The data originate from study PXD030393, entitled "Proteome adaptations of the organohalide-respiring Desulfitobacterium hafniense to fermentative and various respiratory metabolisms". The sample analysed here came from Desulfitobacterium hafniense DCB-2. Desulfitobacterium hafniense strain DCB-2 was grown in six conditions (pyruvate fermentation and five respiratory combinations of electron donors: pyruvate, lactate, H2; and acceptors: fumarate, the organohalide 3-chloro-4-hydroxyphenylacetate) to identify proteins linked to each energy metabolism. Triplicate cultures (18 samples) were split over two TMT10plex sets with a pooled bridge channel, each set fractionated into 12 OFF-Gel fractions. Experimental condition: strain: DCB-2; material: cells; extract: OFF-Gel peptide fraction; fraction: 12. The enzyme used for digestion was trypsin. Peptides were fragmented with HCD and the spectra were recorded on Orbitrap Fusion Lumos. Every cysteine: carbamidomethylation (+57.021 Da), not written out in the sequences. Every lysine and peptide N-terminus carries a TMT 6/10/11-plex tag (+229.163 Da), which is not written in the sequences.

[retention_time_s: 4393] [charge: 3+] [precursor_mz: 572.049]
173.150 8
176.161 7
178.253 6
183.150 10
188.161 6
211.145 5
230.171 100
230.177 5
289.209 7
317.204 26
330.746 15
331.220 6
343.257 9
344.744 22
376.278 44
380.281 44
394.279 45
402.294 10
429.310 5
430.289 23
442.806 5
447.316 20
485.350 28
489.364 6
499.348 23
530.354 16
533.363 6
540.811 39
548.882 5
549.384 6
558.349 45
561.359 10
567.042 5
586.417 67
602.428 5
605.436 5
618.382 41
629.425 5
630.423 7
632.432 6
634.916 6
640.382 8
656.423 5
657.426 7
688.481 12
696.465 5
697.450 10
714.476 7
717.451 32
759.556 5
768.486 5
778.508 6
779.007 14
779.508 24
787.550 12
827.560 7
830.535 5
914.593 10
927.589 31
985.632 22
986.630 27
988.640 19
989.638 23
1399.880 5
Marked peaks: 376.278 y1; 447.316 y2; 561.359 y3; 618.382 y4; 717.451 y5; 830.535 y6; 927.589 y7; 331.220 b1; 688.481 b2; 344.744 b2^2; 787.550 b3; 394.279 b3^2; 442.806 b4^2; 499.348 b5^2; 548.882 b6^2; 430.289 y2-NH3; 759.556 a3; 230.171 cleaved tag; 549.384 b6^2 M+1
Putative peptide: TKVPIVGNAK
Probability correct: 0.99
Formula: C70[13C]12H143N16[15N]3O19 | Theoretical neutral mass: 1713.1121 Da | Intensity explained: 42% | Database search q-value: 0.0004 | Protein match: Acetolactate synthase (Dhaf_2482, B8FU96) | Taxon: Desulfitobacterium hafniense | Precursor neutral mass: 1713.125 Da | Residues whose order the peaks leave open: none